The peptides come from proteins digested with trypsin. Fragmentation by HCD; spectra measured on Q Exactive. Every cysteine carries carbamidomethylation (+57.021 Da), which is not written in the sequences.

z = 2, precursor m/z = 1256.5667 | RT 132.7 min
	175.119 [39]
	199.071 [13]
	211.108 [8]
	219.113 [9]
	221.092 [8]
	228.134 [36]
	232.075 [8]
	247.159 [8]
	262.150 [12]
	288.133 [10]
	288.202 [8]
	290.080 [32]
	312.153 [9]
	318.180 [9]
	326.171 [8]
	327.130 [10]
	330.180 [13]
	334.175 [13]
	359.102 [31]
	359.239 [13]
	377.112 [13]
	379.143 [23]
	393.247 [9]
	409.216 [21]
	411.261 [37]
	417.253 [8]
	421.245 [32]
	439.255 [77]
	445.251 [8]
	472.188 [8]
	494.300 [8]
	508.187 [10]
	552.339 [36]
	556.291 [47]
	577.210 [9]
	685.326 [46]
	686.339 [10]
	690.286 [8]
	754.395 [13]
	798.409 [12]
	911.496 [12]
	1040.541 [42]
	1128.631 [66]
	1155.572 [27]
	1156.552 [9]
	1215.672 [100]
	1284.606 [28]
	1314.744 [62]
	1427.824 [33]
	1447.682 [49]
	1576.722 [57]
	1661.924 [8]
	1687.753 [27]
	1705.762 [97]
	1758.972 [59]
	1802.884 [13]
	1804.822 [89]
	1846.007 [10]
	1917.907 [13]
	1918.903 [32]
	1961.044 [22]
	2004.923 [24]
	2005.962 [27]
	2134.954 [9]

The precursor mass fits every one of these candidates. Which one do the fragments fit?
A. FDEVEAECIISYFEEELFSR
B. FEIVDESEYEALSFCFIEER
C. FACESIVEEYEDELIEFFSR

Best fit: C
In terms of matched b and y ions, the counts are 3 for A, 1 for B and 19 for C.

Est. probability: 0.99
Ion assignments: 1705.762 [y(13)], 1804.822 [y(14)], 1576.722 [y(12)], 1447.682 [y(11)], 556.291 [y(4)], 685.326 [y(5)], 1040.541 [y(8)], 175.119 [y(1)], 290.080 [int. CE], 359.102 [int. CES-H2O], 1284.606 [y(10)], 1155.572 [y(9)], 1687.753 [y(13)-H2O], 2004.923 [y(16)], 379.143 [b(3)], 409.216 [y(3)], 377.112 [int. CES], 1917.907 [y(15)], 798.409 [y(6)], 262.150 [y(2)], 911.496 [y(7)], 508.187 [b(4)], 219.113 [b(2)], 577.210 [b(5)-H2O], 690.286 [b(6)-H2O], 232.075 [int. AC]